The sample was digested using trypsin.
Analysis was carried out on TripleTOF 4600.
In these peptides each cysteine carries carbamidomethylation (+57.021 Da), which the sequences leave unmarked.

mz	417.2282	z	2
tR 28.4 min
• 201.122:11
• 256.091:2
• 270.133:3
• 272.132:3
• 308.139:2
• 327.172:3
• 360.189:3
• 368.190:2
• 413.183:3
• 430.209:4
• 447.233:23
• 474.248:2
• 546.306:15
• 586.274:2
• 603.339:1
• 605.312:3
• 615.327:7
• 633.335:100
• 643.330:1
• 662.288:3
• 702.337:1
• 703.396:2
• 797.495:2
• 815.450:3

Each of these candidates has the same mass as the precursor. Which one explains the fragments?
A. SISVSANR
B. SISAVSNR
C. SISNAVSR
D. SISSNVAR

(A)

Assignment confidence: very high
Assigned peaks:
mz,ion
201.122,b2
272.132,y2-NH3
430.209,y4-NH3
447.233,y4
474.248,b5
546.306,y5
615.327,y6-H2O
633.335,y6